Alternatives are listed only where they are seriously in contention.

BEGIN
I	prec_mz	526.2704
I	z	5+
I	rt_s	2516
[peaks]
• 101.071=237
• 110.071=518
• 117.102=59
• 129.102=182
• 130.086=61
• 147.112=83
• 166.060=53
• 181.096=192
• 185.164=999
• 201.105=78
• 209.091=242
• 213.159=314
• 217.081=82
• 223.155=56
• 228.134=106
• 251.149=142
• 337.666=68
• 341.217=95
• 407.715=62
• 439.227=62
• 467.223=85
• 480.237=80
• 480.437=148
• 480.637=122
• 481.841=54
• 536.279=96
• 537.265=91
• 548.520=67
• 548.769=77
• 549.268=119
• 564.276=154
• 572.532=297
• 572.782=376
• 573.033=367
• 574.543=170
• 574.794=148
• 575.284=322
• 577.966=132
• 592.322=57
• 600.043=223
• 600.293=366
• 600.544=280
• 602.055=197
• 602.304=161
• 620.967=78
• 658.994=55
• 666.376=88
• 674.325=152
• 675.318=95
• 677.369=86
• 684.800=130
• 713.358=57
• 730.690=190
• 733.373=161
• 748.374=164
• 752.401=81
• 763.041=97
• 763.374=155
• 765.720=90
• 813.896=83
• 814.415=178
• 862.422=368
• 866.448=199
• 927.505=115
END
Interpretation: LVQPSELHPMAC(cam)THVLHKEC(cam)IK
ID confidence: high, 99%
Elemental formula: C114H187N33O32S3 | Intensity explained: 45% | Source protein: RING finger protein 214 (RNF214, Q8ND24) | Protein positions: 664-685 | Organism: Homo sapiens | Residues whose order the peaks leave open: L1-V2, S5-L7, A11-V15, E19-I21
Ion assignments:
- imm Q, 101.071
- imm H, 110.071
- y1-H2O, 129.102
- y1-NH3, 130.086
- y1, 147.112
- a2, 185.164
- b2, 213.159
- b3, 341.217
- y6²⁺, 407.715
- int. SELH, 467.223
- y4, 549.268
- int. PSELH, 564.276
- y14³⁺, 575.284
- y15³⁺, 620.967
- y5, 677.369
- y18³⁺, 730.690
- y12²⁺, 748.374
- y19³⁺, 763.041
- y19³⁺ 13C, 763.374
- y13²⁺, 813.896
- y6, 814.415
- y14²⁺, 862.422
- y7, 927.505

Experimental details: Species: Homo sapiens. The sample: extract: whole proteome; method: triplex SILAC (light/medium/heavy), basic reversed-phase fractionation, Q Exactive; silac mix: light lenalidomide 1 uM, medium lenalidomide 10 uM, heavy DMSO; fraction: 15. The protease here was trypsin. Fragmentation used: HCD.